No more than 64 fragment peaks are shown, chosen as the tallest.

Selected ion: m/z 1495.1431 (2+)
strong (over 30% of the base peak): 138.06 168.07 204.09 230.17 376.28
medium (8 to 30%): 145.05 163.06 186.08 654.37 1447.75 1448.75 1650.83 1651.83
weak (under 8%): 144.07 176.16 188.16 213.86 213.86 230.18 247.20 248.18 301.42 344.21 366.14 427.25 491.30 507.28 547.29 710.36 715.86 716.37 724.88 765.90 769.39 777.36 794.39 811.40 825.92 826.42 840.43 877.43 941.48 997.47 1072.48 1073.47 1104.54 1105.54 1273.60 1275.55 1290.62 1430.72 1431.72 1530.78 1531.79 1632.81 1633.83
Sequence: [TMT6plex]-N[Glycan:HexNAc2Hex7]YTADYDK[TMT6plex] as its M+1 isotope
P(correct): 90%
Modifications: a TMT 6/10/11-plex tag on the N-terminus, an N-glycan of composition HexNAc2Hex7 on N1 and a TMT 6/10/11-plex tag on K8; Elemental formula: C117[13C]8H196N14[15N]2O66; Cleavages seen: 7 of 7; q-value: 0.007; Neutral mass: 2988.272 Da (M+1 peak); Order taken from the database: none
Interpreted peaks: {"oxonium HexNAc fragment": 138.06, "oxonium HexNAc": 204.09, "y1": 376.28, "oxonium HexNAc-2H2O": 168.07, "cleaved tag": 230.17, "y3": 654.37, "oxonium HexNAc-H2O": 186.08, "Y1 iso1": 1651.83, "Y0 iso1": 1448.75, "Y1": 1650.83, "Y0": 1447.75, "oxonium HexNAc fragment": 144.07, "y4": 769.39, "y2": 491.30, "Y1(2+) iso1": 826.42, "b1": 344.21, "b5": 794.39, "y7 iso1": 1105.54, "Y1(2+)": 825.92, "y6": 941.48, "y7": 1104.54, "y5": 840.43, "b7 iso1": 1073.47, "oxonium HexHexNAc": 366.14, "b5-NH3": 777.36, "b7": 1072.48, "b2": 507.28}

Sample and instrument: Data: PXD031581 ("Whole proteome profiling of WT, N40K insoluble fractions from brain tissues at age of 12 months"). Sample: Mus musculus. Recorded for this sample: run type: fraction series; material: hippocampus; time: 12 months of age; extract: RIPA-insoluble fraction (8 M urea, 2% SDS); tmt mix: wild type and N40K transgenic; fraction: 29. Peptides were generated by digestion with trypsin. Spectra were recorded on Q Exactive HF using HCD fragmentation.